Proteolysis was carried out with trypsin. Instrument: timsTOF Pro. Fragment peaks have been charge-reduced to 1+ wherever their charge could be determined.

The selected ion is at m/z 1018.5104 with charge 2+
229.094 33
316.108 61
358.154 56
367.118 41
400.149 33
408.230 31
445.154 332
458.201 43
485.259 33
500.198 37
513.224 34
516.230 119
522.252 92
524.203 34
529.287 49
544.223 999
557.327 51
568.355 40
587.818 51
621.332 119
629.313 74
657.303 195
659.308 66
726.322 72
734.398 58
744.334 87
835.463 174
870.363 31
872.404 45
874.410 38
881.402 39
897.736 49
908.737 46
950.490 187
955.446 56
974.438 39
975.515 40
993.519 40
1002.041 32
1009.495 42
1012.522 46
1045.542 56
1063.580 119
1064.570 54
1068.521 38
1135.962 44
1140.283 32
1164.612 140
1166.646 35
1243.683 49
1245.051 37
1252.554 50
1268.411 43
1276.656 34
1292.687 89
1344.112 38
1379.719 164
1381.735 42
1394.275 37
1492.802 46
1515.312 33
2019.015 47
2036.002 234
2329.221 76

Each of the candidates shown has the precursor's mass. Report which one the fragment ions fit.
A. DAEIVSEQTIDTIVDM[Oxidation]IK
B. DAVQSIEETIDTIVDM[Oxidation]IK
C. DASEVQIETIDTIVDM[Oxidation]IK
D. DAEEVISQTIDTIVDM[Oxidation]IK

(D)
Per candidate, the matched b and y ions number 11 for A, 8 for B, 8 for C and 16 for D.

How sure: 99%
Fragment assignments:
- y4+, 522.252
- y5+, 621.332
- y6+, 734.398
- y7+, 835.463
- y8+, 950.490
- y9+, 1063.580
- y10+, 1164.612
- y11+, 1292.687
- y12+, 1379.719
- y13+, 1492.802
- b3+, 316.108
- b4+, 445.154
- b5+, 544.223
- b6+, 657.303
- b7+, 744.334
- b8+, 872.404
- y5-CH4SO+, 557.327
- y9-H2O+, 1045.542
- b7-H2O+, 726.322
- b9-H2O+, 955.446
- b10-H2O+, 1068.521
- a5+, 516.230
- a6+, 629.313
- prec-H2O++, 1009.495
- prec+, 2036.002